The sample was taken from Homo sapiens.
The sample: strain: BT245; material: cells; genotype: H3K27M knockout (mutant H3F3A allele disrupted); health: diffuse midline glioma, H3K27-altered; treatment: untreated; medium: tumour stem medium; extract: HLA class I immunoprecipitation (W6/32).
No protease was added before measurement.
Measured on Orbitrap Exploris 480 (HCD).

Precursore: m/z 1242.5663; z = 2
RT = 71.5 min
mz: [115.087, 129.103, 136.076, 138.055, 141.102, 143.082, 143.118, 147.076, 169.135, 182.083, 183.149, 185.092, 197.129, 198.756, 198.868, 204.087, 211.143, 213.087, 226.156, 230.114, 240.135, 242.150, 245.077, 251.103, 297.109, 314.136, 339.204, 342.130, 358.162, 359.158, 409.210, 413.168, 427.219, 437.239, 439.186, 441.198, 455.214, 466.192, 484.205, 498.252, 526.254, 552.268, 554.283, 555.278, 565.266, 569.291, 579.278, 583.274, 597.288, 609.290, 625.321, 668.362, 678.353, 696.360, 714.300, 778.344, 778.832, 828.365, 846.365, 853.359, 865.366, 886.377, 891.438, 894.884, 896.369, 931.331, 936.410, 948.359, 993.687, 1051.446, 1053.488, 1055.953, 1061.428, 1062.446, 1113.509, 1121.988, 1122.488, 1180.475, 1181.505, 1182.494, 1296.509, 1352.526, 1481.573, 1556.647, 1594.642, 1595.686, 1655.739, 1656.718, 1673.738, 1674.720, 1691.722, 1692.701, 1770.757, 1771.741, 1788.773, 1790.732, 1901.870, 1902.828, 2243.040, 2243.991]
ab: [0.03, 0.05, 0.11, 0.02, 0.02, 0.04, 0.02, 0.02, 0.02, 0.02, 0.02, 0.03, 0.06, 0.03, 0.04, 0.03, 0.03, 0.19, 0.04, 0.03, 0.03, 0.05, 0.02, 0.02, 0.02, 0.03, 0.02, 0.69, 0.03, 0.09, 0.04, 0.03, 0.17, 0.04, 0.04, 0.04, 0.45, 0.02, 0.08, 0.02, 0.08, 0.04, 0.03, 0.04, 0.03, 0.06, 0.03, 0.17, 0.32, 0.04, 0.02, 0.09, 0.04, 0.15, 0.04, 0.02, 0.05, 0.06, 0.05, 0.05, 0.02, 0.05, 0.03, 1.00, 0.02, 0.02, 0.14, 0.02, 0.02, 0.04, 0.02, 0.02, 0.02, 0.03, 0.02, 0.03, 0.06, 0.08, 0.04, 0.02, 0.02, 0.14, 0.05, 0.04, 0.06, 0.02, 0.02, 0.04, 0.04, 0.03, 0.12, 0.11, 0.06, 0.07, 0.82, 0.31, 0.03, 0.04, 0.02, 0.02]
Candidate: AAVPDEIPPLEGDEDASRMEEVD
Probability: 99%
Other contenders: nothing close
PTMs: none
Molecular formula: C103H162N26O43S
Calculated monoisotopic mass: 2483.1010 Da
Cleavages seen: 14 of 22
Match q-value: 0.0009
Protein match: Heat shock protein HSP 90-beta (HSP90AB1, P08238)
Fragment assignments: 778.344 y6; 865.366 y7; 936.410 y8; 1051.446 y9; 1180.475 y10; 1352.526 y12; 1481.573 y13; 1594.642 y14; 1691.722 y15; 846.365 y15 2+; 1788.773 y16; 894.884 y16 2+; 1901.870 y17; 1121.988 y20 2+; 143.082 b2; 242.150 b3; 339.204 b4; 583.274 b6; 696.360 b7; 1770.757 y16-H2O; 1771.741 y16-NH3; 886.377 y16-NH3 2+; 565.266 b6-H2O; 678.353 b7-H2O; 1053.488 b20-NH3 2+; 115.087 a2; 555.278 a6; 668.362 a7; 169.135 internal VP-CO; 183.149 internal IP-CO; 185.092 internal PD-CO; 197.129 internal VP; 211.143 internal IP; 213.087 internal PD; 245.077 internal DE; 342.130 internal PDE; 358.162 internal DEI; 437.239 internal EIPP; 441.198 internal VPDE; 455.214 internal PDEI; 552.268 internal PDEIP; 609.290 internal PPLEGD; 1122.488 y20 2+ M+1